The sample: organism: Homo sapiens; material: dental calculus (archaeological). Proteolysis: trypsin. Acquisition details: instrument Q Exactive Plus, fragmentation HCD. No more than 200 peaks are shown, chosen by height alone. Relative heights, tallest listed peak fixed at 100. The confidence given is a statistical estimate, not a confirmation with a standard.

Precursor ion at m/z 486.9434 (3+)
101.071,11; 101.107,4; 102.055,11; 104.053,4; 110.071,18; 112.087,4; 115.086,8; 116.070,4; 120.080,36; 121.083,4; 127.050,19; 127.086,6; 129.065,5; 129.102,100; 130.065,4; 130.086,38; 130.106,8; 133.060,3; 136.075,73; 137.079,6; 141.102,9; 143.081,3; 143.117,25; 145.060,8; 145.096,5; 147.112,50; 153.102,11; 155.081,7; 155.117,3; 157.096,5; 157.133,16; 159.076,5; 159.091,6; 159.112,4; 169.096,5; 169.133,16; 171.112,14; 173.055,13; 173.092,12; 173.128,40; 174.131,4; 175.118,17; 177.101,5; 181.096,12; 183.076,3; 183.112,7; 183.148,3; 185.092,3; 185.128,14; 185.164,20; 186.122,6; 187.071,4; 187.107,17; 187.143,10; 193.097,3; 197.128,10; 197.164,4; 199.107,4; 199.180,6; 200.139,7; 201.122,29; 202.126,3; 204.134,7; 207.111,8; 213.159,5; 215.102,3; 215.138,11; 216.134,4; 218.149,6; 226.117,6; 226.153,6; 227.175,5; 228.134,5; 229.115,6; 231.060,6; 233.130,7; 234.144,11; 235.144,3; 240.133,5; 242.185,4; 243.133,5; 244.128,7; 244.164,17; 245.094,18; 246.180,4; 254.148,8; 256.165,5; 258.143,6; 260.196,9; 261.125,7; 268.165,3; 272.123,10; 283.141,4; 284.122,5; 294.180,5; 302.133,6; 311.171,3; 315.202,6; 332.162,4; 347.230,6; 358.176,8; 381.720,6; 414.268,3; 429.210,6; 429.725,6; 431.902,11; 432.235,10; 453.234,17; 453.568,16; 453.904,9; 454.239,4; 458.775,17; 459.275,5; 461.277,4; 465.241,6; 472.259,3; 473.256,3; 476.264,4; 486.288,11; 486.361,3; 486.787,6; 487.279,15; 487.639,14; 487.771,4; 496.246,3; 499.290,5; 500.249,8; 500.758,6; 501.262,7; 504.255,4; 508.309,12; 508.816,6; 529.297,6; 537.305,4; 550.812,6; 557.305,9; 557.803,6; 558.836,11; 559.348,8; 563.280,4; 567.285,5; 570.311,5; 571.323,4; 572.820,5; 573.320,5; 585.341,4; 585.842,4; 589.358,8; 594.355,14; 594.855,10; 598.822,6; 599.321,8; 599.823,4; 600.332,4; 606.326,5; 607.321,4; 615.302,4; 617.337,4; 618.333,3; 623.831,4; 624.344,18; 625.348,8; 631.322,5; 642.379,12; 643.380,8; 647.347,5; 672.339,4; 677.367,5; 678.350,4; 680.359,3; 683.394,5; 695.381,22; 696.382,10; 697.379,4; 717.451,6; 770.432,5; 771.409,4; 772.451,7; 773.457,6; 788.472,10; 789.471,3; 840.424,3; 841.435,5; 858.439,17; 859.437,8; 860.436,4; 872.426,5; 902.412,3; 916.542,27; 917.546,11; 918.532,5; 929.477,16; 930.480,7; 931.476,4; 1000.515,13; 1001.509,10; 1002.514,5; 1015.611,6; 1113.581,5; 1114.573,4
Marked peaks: 147.112 = y1, 234.144 = y2, 347.230 = y3, 589.358 = y5, 717.451 = y6, 916.542 = y9, 458.775 = y9^2, 1015.611 = y10, 508.309 = y10^2, 558.836 = y11^2, 594.355 = y12^2, 173.055 = b2, 272.123 = b3, 129.102 = y1-H2O, 130.086 = y1-NH3, 216.134 = y2-H2O, 585.341 = y12-H2O^2, 145.060 = a2, 244.128 = a3, 101.107 = imm K, 130.106 = y1-H2O iso1, 459.275 = y9^2 iso1, 585.842 = y12-H2O^2 iso1, 594.855 = y12^2 iso1, 917.546 = y9 iso1
Match: GDVATVGAAKIQ[+0.9840]LSK, 0.98
PTMs: deamidation on Q12 | Error: -0.4 ppm | Intensity explained: 22% | Cleavages seen: 10 of 14 | Precursor neutral mass: 1457.808 Da